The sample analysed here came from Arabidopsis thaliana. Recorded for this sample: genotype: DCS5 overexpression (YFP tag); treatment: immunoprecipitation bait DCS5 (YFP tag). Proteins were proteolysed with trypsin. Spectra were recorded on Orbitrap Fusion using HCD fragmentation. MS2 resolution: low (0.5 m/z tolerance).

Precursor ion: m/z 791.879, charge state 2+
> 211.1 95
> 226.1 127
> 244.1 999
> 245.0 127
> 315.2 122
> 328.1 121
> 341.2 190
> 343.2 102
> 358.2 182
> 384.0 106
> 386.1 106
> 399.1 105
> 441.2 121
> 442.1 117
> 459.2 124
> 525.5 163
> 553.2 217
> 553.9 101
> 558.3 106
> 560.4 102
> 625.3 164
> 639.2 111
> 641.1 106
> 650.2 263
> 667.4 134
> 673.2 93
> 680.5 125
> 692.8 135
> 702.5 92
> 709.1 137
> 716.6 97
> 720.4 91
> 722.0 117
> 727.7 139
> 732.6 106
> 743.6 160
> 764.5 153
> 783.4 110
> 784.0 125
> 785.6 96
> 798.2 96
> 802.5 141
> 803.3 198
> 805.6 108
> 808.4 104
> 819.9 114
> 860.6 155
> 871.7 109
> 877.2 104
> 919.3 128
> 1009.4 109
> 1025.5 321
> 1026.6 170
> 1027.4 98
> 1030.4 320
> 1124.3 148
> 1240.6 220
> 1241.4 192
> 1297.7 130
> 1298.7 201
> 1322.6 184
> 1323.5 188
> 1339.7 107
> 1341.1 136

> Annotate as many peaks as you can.
244.1: y2
358.2: y3
459.2: y4
558.3: y5
673.2: y6
802.5: y7
1030.4: y9
1240.6: y11
1297.7: y12
743.6: y14(2+)
343.2: b4
553.2: b6
667.4: b7
1025.5: b10
1339.7: b13
226.1: y2-18
341.2: y3-17
441.2: y4-18
650.2: b7-17
1322.6: b13-17
315.2: a4
1026.6: b10 13C
1323.5: b13-17 13C

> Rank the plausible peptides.
PGMGPLNNEDVTNPK
Reliability: almost certain
Close rivals: none in contention

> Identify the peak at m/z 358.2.
m/z 358.2, ion y3, the last 3 residues (NPK), charge 1+.

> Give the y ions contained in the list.
y2, y3, y4, y5, y6, y7, y9, y11, y12 and y14.

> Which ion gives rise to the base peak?
The m/z 244.1 peak is y2, meaning the last 2 residues (PK), charge 1+.